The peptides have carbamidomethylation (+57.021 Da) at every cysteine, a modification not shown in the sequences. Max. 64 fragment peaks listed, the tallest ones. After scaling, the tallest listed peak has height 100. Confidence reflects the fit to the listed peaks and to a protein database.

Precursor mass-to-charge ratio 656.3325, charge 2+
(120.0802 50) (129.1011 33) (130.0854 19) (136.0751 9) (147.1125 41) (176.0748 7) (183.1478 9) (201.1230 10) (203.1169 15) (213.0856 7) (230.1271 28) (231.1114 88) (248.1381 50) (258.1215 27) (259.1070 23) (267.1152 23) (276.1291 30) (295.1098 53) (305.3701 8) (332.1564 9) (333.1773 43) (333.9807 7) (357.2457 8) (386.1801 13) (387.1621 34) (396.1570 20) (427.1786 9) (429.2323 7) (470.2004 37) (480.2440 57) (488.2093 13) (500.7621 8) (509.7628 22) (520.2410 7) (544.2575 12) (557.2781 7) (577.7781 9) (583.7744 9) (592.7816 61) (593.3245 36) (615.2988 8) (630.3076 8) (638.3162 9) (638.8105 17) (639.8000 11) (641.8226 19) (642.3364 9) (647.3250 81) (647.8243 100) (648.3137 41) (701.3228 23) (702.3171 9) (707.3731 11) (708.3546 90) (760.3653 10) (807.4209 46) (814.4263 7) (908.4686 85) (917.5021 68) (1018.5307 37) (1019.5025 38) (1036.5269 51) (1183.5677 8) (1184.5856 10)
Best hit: QFQTVDIFGEK
P(correct): 0.99
Modifications: none | Calculated mass: 1310.6507 Da | Error: -0.2 ppm | Explained intensity: 56% | Protein's organism: Caenorhabditis elegans | Stretches of unproven order: Q1-F2, G9-E10
Fragment ions: Imm-F at 120.0802, y1-18 at 129.1011, y1-17 at 130.0854, y1 at 147.1125, internal TV at 201.1230, a2 at 248.1381, b2-18 at 258.1215, b2-17 at 259.1070, b2 at 276.1291, y3 at 333.1773, b3-18 at 386.1801, b3-17 at 387.1621, internal TVDI at 429.2323, y4 at 480.2440, b4-17 at 488.2093, y9-18^2 at 509.7628, y5 at 593.3245, prec-18^2 at 647.3250, prec-17^2 at 647.8243, b6-18 at 701.3228, b6-17 at 702.3171, y6 at 708.3546, y7 at 807.4209, y8 at 908.4686, y9-18 at 1018.5307

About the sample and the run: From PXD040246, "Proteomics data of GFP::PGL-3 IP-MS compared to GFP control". Sample origin: Caenorhabditis elegans. Conditions of this sample: material: embryos; treatment: heat stress (26 °C); extract: GFP-Trap immunoprecipitation. Digest: trypsin. Spectra from Orbitrap Exploris 480, fragmentation method HCD.